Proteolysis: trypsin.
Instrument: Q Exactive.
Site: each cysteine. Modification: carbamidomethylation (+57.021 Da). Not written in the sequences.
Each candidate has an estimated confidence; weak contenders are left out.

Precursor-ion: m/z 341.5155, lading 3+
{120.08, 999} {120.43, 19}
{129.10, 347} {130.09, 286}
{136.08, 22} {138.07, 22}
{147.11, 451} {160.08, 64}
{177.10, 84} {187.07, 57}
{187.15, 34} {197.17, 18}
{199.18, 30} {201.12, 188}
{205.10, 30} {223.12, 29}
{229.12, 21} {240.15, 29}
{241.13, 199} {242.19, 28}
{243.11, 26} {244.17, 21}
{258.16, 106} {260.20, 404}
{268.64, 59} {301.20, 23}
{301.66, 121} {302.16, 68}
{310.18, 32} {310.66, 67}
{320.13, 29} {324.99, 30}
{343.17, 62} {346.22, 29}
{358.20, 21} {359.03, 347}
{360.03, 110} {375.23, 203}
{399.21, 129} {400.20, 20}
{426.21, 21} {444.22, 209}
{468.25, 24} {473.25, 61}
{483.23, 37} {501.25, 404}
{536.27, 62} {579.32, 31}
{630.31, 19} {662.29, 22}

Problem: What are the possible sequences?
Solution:
#1 TRADGFDLK - 0.99

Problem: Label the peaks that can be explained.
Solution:
mz,ion
120.08,imm(F)
129.10,y1-H2O
130.09,y1-NH3
147.11,y1
177.10,int GF-CO
187.07,int AD
201.12,int DL-CO
205.10,int GF
229.12,int DL
240.15,b2-H2O
241.13,b2-NH3
242.19,y2-H2O
258.16,b2
260.20,y2
320.13,int DGF
343.17,int RAD
358.20,y3-NH3
375.23,y3
400.20,int RADG
426.21,b4-H2O
444.22,b4
473.25,a5
483.23,b5-H2O
501.25,b5
579.32,y5
630.31,b6-H2O